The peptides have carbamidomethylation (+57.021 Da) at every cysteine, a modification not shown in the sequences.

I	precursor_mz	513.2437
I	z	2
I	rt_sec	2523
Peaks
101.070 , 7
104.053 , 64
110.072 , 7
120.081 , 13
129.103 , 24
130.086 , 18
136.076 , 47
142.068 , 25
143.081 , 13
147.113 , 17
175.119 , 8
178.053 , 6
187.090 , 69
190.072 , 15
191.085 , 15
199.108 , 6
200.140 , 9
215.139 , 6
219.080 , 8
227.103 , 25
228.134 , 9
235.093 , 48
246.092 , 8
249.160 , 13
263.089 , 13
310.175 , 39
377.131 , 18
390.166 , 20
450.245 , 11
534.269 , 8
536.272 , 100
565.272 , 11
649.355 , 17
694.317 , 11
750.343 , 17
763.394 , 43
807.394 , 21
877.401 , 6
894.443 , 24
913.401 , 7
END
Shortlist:
  MMNLPEYK, 99%
PTMs: none
Elemental formula: C45H72N10O13S2
Calculated mass: 1024.4722 Da
Bond coverage: 6 of 7
Neutral mass: 1024.473 Da
Cleavage: one end was not made by the enzyme
Peaks accounted for:
imm(M)	104.053
y(1)-H2O	129.103
y(1)-NH3	130.086
imm(Y)	136.076
y(1)	147.113
PE-CO internal	199.108
NL-CO internal	200.140
PE internal	227.103
NL internal	228.134
a(2)	235.093
MN internal	246.092
b(2)	263.089
y(2)	310.175
b(3)	377.131
PEY internal	390.166
y(4)	536.272
y(5)	649.355
y(6)	763.394
y(7)	894.443

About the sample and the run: The proteins were cleaved with trypsin. Acquisition details: instrument Q Exactive, fragmentation HCD.